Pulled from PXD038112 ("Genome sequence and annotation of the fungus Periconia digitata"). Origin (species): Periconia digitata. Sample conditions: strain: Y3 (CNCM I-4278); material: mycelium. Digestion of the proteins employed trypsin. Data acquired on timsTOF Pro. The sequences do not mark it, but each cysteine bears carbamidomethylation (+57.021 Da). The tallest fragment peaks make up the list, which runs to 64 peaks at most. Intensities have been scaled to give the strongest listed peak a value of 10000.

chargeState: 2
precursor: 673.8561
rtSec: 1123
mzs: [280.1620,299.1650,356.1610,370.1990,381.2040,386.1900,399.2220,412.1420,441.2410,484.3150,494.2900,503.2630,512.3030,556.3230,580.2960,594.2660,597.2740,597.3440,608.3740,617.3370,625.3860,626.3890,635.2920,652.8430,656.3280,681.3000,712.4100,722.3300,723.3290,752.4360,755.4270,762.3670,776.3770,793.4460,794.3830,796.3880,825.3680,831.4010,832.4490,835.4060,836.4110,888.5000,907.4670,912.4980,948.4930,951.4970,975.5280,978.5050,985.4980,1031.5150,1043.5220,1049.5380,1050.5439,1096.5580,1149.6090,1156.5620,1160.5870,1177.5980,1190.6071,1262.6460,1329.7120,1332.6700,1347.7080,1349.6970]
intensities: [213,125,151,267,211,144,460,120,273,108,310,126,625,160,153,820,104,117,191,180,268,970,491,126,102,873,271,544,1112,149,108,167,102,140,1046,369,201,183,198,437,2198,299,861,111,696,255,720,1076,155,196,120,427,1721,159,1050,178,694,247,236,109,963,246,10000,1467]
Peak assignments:
280.1620  b3-H2O
381.2040  b4-H2O
399.2220  b4
494.2900  b5-H2O
512.3030  b5
625.3860  b6
635.2920  y7
712.4100  b7
722.3300  y8
835.4060  y9
948.4930  y10
1031.5150  y11-H2O
1049.5380  y11
Top candidate: PTVTIISGSGEASK (probable)
Elemental formula: C57H99N15O22
Explained intensity: 14%
Protein: Large ribosomal subunit protein uL4 C-terminal domain-containing protein (PDIGIT_LOCUS6252, A0A9W4XLS6)
Species: Periconia digitata
Observed mass: 1345.698 Da
Residues whose order the peaks leave open: P1-V3, G8-K14